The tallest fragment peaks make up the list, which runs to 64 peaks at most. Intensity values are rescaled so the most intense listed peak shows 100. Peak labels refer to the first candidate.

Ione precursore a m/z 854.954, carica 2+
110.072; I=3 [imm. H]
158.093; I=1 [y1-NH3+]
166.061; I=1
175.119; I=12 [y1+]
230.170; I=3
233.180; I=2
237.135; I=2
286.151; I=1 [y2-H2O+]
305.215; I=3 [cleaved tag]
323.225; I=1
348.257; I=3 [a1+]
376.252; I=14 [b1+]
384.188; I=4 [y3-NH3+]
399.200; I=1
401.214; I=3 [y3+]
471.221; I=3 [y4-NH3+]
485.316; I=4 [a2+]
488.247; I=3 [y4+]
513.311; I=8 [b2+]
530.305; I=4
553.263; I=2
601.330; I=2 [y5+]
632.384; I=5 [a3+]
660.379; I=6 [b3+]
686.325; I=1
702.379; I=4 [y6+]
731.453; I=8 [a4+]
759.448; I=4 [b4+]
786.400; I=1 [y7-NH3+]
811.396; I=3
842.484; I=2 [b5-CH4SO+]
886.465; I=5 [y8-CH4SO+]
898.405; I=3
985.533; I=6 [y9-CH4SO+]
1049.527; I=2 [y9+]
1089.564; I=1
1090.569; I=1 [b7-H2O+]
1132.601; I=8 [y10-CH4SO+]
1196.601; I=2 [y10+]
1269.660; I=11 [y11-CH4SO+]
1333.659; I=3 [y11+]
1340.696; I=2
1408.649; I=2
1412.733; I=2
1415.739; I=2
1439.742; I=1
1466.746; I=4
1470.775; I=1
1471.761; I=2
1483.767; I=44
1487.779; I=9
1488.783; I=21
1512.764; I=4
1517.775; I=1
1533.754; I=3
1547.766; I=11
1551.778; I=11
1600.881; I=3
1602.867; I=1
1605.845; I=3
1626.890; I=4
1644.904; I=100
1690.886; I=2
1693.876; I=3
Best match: [TMTpro]-AHFVM[Oxidation]TTISPER, almost certain
Mods: a TMTpro tag on the N-terminus and oxidation on M5
Calculated mass: 1707.8939 Da
Bond coverage: 9 of 11
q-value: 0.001
Source protein: Laminin subunit alpha-4 (LAMA4, A0A9F2R0Q6)

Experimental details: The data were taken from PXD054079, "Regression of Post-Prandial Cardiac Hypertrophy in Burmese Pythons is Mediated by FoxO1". The sample was prepared from Python bivittatus. Recorded for this sample: material: heart ventricle tissue; mixed: pooled feeding timepoints (TMT multiplex). The proteins underwent trypsin digestion. Note that the instrument was Q Exactive HF-X. These are deconvoluted peaks, so an ion of higher charge, the precursor included, can appear at its 1+ m/z.